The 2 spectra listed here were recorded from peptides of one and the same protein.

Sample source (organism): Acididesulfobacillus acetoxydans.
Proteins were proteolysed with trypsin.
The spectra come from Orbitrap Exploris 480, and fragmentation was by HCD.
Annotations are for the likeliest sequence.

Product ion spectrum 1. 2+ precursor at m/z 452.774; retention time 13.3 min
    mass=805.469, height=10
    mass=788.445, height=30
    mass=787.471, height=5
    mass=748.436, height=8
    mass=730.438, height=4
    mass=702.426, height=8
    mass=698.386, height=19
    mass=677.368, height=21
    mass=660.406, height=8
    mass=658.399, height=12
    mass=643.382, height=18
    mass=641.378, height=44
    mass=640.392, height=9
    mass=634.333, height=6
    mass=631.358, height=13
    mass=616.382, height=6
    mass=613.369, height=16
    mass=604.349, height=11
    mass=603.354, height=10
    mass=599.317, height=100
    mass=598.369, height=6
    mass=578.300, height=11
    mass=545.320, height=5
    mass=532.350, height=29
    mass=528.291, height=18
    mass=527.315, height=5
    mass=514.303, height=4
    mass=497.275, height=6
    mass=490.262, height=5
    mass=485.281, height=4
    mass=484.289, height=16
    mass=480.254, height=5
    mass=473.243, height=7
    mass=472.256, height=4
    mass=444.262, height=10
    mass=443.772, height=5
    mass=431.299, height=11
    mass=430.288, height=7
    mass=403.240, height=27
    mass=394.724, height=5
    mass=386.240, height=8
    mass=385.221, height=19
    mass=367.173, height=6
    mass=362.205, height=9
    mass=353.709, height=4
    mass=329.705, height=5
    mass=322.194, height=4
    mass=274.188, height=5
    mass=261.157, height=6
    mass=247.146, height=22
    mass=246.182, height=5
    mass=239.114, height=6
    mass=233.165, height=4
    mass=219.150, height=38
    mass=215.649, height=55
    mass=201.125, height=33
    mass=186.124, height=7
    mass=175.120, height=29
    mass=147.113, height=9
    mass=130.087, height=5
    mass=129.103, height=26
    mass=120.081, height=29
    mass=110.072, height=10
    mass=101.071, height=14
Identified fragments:
120.081  imm. F
175.120  y1
219.150  a2
247.146  b2
274.188  y2
329.705  y5^2+
385.221  IDR internal
394.724  y6-17^2+
403.240  y6^2+
430.288  y3
443.772  precursor-18^2+
444.262  precursor-17^2+
484.289  IDRV internal
528.291  y4-17
545.320  y4
631.358  b5
640.392  y5-18
641.378  y5-17
658.399  y5
788.445  y6-17
805.469  y6
Likeliest peptide: VFIDRVR
Estimated probability: 0.99
Alternative assignments: none

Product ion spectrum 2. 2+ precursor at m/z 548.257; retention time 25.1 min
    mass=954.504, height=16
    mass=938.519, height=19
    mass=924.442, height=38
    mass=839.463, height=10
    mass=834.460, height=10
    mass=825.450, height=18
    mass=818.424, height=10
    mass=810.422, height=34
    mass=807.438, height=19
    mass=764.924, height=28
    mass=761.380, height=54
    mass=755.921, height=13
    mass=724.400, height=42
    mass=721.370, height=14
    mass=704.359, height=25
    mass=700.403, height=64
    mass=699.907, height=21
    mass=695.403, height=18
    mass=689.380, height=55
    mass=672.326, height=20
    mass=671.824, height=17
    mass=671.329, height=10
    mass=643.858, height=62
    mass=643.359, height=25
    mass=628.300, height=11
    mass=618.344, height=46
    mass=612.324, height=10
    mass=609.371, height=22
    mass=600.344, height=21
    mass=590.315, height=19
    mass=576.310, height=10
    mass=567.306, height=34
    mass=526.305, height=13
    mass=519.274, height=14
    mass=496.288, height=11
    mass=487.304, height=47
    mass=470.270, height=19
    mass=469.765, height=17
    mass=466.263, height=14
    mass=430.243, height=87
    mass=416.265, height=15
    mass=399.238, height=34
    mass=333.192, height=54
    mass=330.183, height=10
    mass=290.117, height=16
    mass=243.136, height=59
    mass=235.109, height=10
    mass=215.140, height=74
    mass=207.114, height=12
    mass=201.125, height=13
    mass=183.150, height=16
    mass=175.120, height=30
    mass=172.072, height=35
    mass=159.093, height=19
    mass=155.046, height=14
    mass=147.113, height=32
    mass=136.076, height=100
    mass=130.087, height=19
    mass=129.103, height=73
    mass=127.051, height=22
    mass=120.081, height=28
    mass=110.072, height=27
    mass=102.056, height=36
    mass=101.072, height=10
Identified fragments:
129.103  y1-18
130.087  y1-17
136.076  imm. Y
147.113  y1
155.046  b2-17
159.093  imm. W
172.072  b2
333.192  y2
519.274  y3
590.315  y4
704.359  y5
761.380  y6
924.442  y7
Likeliest peptide: GNYGNAWWK
Estimated probability: 0.99
Alternative assignments: none

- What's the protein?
  Hydroxylamine reductase (hcp, A0A8S0W699).

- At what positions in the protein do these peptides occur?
  VFIDRVR (81-87), GNYGNAWWK (285-293).

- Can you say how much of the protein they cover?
  Coverage: 16 of 549 residues, 3%.